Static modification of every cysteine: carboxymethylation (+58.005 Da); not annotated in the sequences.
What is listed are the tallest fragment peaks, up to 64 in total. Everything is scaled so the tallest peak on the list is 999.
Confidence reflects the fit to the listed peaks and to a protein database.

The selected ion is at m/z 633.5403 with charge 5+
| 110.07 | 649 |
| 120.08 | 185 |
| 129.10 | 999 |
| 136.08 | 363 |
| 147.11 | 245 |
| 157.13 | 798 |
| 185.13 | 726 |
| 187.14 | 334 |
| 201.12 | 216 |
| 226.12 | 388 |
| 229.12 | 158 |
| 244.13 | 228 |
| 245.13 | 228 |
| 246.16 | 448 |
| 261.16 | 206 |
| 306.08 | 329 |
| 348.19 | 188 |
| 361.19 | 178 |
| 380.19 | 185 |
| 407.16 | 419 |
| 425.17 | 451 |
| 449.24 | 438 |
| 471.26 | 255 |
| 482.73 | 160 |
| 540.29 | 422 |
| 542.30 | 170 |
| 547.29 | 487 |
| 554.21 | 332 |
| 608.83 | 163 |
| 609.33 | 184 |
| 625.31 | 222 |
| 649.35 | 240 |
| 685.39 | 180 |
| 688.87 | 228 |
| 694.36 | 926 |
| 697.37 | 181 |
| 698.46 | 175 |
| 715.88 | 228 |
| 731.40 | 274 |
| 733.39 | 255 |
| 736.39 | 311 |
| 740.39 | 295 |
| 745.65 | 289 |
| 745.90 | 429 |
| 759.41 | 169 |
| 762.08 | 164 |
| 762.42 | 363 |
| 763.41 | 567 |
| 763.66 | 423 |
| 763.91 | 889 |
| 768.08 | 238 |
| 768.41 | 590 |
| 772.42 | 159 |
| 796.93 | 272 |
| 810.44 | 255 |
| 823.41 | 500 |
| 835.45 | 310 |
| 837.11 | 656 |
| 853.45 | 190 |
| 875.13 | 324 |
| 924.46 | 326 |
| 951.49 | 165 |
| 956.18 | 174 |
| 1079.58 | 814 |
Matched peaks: 110.07 immonium H, 120.08 immonium F, 129.10 y1-H2O, 147.11 y1, 157.13 a2, 185.13 b2, 244.13 y2-NH3, 261.16 y2, 348.19 y3, 380.19 internal-LEH, 449.24 y4, 471.26 internal-LDKN, 540.29 y10++, 608.83 y11++, 609.33 b11-H2O++, 649.35 y6, 688.87 b13-NH3++, 697.37 b13++, 736.39 y7, 796.93 b15++, 835.45 y8, 837.11 y23+++, 875.13 y24+++, 956.18 y26+++, 1079.58 y10
Putative peptide: IALDKNPETRPSAAQLLEHPFVSSITSNK (near certain, 99%)
Modifications: none
Formula: C139H227N39O45
Monoisotopic mass: 3162.6673 Da
Precursor mass error: -0.7 ppm
Backbone bonds with an ion: 15 of 28
Taxon: Homo sapiens

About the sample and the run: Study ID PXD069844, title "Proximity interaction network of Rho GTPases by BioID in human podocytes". Species: Homo sapiens. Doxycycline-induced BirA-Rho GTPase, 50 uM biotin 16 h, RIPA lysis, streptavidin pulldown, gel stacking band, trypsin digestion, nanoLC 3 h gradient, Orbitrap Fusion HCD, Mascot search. Sample details: material: immortalized podocytes, streptavidin pulldown; treatment: BioID bait Cdc42; genotype: wild type. Protein cleavage by trypsin. Data were collected on Orbitrap Fusion.